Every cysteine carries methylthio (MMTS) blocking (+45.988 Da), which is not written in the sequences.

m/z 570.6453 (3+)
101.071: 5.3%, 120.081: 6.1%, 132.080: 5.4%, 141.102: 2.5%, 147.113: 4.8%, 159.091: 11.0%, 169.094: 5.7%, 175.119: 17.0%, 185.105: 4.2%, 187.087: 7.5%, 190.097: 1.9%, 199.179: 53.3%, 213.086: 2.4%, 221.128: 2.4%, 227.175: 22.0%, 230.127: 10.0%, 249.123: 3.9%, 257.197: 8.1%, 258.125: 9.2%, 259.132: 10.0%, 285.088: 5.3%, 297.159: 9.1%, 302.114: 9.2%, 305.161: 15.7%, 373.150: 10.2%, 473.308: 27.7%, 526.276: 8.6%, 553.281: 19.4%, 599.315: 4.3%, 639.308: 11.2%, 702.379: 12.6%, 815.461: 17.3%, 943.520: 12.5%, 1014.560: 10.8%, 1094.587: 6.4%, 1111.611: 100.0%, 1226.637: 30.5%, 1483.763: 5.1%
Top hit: LLAWDPAQLNDPTKK
Match probability: 0.99
Modifications: none
Precursor mass error: -0.4 ppm
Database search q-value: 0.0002
Protein: Zona pellucida sperm-binding protein 3-like (ZP3, A0AAD8D2L1)
Location: 254-268
Precursor neutral mass: 1708.914 Da
Peak assignments:
101.071: 5.3% [Imm-Q], 120.081: 6.1% [none], 132.080: 5.4% [none], 141.102: 2.5% [none], 147.113: 4.8% [y1], 159.091: 11.0% [Imm-W], 169.094: 5.7% [none], 175.119: 17.0% [none], 185.105: 4.2% [none], 187.087: 7.5% [none], 190.097: 1.9% [none], 199.179: 53.3% [a2], 213.086: 2.4% [internal DP], 221.128: 2.4% [none], 227.175: 22.0% [b2], 230.127: 10.0% [internal AW-CO], 249.123: 3.9% [none], 257.197: 8.1% [y2-H2O], 258.125: 9.2% [internal AW], 259.132: 10.0% [none], 285.088: 5.3% [none], 297.159: 9.1% [none], 302.114: 9.2% [internal WD], 305.161: 15.7% [none], 373.150: 10.2% [internal AWD], 473.308: 27.7% [y4], 526.276: 8.6% [none], 553.281: 19.4% [none], 599.315: 4.3% [b5], 639.308: 11.2% [internal PAQLND], 702.379: 12.6% [y6], 815.461: 17.3% [y7], 943.520: 12.5% [y8], 1014.560: 10.8% [y9], 1094.587: 6.4% [y10-NH3], 1111.611: 100.0% [y10], 1226.637: 30.5% [y11], 1483.763: 5.1% [y13]

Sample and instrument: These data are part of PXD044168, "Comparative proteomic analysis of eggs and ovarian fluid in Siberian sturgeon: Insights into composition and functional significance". This sample is of Acipenser baerii origin. The proteins underwent trypsin digestion. Instrument used: Orbitrap Exploris 480.